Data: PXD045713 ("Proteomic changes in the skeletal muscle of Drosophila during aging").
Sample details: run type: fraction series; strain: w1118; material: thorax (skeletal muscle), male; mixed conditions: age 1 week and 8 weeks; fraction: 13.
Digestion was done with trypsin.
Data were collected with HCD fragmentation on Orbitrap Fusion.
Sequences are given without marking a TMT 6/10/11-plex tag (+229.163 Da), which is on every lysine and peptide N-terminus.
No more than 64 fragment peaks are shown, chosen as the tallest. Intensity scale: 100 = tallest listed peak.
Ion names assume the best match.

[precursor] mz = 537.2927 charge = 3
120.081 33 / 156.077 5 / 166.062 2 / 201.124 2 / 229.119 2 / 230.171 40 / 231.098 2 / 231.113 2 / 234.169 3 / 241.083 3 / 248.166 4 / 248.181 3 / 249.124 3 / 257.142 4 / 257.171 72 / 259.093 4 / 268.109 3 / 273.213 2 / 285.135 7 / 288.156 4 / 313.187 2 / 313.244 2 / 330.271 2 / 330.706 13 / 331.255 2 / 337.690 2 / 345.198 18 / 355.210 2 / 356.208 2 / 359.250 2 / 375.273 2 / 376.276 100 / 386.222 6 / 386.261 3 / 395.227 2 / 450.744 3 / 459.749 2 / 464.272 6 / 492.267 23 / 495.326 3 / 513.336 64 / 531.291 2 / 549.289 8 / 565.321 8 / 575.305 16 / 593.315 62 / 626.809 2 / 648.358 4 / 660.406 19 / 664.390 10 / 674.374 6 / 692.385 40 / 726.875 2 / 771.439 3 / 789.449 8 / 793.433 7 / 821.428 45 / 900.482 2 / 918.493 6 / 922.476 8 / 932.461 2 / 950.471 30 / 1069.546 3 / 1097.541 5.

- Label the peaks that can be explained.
  376.28 (y1 +K); 513.34 (y2 +H); 257.17 (y2++); 660.41 (y3 +F); 330.71 (y3++); 789.45 (y4 +E); 395.23 (y4++); 918.49 (y5 +E); 459.75 (y5++); 345.20 (b1 +D); 492.27 (b2 +F); 593.32 (b3 +T); 692.39 (b4 +V); 821.43 (b5 +E); 950.47 (b6 +E); 1097.54 (b7 +F); 359.25 (y1-NH3); 495.33 (y2-H2O); 771.44 (y4-H2O); 386.22 (y4-H2O++); 900.48 (y5-H2O); 450.74 (y5-H2O++); 575.31 (b3-H2O); 674.37 (b4-H2O); 932.46 (b6-H2O); 464.27 (a2); 565.32 (a3); 664.39 (a4); 793.43 (a5); 922.48 (a6); 1069.55 (a7); 531.29 (parent-H2O+++); 201.12 (TV internal); 229.12 (VE internal); 231.10 (EE-CO internal); 231.11 (FT-H2O internal); 241.08 (EE-H2O internal); 249.12 (FT internal); 257.14 (FH-CO internal); 259.09 (EE internal); 285.14 (FH internal); 120.08 (imm(F)); 230.17 (intact tag)

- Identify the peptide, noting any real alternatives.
  DFTVEEFHK
Estimated confidence: near certain, 99%
Close rivals: none close

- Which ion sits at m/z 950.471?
  It is b6 at m/z 950.471: the first 6 residues (DFTVEE), charge 1+.